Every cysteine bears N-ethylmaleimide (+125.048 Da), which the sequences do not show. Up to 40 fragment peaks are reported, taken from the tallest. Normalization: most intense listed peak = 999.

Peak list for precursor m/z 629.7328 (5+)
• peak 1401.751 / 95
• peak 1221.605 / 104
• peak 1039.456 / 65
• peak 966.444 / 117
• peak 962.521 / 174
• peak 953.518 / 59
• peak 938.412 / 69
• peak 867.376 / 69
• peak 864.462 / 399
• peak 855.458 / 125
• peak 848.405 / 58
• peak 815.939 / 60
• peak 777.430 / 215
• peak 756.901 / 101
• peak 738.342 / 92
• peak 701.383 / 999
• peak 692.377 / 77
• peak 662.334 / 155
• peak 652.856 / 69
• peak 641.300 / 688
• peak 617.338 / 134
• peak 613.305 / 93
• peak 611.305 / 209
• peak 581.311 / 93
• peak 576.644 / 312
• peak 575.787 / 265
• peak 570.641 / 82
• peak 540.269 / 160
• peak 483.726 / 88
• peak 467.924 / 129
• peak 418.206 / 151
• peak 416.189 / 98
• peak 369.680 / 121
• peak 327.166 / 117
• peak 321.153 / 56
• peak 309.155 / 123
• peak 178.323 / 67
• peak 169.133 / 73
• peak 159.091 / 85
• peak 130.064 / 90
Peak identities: {"617.338": "y12 2+", "652.856": "y13 2+", "1401.751": "y14", "701.383": "y14 2+", "467.924": "y14 3+", "815.939": "y16 2+", "864.462": "y17 2+", "576.644": "y17 3+", "962.521": "y19 2+", "416.189": "b4", "641.300": "b7", "321.153": "b7 2+", "369.680": "b8 2+", "418.206": "b9 2+", "966.444": "b10", "483.726": "b10 2+", "540.269": "b11 2+", "575.787": "b12 2+", "1221.605": "b13", "611.305": "b13 2+", "692.377": "y14-H2O 2+", "756.901": "y15-NH3 2+", "855.458": "y17-H2O 2+", "953.518": "y19-H2O 2+", "613.305": "a7", "309.155": "internal PTQ-H2O", "327.166": "internal PTQ", "581.311": "internal PPMLAA"}
Top hit: SRGN[+0.9840]GPAPPMLAAPVPTQPATSGGLRPPSPHK
Posterior probability: 85%
Next best: n/a
PTMs: deamidation on N4
Elemental formula: C137H222N42O41S
Bond coverage: 13 of 31
Order not shown by the fragments: S1-N4, G5-A7, P14-V15, T17-Q18, T21-K32

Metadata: The study covers Yarrowia lipolytica and Rhodotorula toruloides. Conditions of this sample: strain: IFO0880; material: cells; method: label-free data-dependent acquisition, Orbitrap Fusion Lumos. Proteins were subjected to digestion with trypsin. Fragmentation was carried out by HCD.